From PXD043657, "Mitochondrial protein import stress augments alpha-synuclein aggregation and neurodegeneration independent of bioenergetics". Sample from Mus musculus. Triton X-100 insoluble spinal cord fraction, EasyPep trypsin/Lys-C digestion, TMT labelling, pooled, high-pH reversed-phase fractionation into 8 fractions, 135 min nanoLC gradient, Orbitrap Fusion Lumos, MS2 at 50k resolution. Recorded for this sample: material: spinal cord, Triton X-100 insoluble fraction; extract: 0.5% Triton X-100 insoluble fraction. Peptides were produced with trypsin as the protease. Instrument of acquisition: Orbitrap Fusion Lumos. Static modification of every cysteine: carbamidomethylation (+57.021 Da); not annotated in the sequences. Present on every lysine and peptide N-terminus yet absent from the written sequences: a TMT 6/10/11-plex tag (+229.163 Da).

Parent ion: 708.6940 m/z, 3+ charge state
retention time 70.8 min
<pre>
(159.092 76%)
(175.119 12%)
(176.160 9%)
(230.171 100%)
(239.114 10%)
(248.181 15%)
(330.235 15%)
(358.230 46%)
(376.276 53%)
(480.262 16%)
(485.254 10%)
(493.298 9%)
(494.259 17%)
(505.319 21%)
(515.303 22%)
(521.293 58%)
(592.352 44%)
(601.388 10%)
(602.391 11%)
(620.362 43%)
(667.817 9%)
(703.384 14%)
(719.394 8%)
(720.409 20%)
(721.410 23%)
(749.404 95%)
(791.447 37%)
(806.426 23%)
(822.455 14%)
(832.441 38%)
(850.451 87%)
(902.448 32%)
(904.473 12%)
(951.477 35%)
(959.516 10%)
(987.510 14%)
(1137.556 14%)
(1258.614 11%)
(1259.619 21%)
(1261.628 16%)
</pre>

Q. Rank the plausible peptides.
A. QYVETHWCAQSEK, confident, 99%

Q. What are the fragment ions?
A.
159.092,Imm-W
230.171,tag ion
239.114,TH internal
330.235,a1
358.230,b1
376.276,y1
485.254,b6-H2O++
493.298,a2
494.259,b6++
505.319,y2
521.293,b2
592.352,y3
620.362,b3
703.384,y4-NH3
720.409,y4
721.410,a4
749.404,b4
791.447,y5
822.455,a5
832.441,b5-H2O
850.451,b5
951.477,y6
959.516,a6
987.510,b6
1137.556,y7
Probably mixed in: GLDGFQGPSGPR (2+), giving y1 175.119, b3 515.303, b5 719.394, y9 902.448, b7 904.473